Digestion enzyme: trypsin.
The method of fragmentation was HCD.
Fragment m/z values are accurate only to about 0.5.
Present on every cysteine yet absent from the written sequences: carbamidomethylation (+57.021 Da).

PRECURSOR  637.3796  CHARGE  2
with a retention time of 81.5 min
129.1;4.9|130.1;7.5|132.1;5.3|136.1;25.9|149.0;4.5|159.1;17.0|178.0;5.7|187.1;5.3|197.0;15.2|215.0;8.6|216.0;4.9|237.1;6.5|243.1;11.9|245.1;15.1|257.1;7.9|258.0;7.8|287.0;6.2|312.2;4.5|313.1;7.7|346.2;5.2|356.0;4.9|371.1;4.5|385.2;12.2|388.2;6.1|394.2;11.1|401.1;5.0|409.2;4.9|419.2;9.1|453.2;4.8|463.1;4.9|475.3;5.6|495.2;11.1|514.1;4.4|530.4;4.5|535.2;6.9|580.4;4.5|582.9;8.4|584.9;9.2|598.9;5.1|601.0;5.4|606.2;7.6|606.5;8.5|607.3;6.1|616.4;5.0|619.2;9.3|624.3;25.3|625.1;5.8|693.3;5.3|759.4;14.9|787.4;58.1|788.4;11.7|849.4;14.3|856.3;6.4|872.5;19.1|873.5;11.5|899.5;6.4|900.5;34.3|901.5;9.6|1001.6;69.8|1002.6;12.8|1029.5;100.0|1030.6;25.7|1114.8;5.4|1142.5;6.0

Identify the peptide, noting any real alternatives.
#1 GRVPITYLELL (0.99)

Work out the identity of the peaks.
1029.5 is b9; 787.4 is b7; 900.5 is b8; 136.1 is imm(Y); 1030.6 is b9 isotope; 624.3 is b6; 872.5 is a8; 197.0 is b2-NH3; 245.1 is y2; 759.4 is a7; 788.4 is b7 isotope; 394.2 is b7 2+; 901.5 is b8 isotope; 313.1 is b3; 1142.5 is b10; 132.1 is y1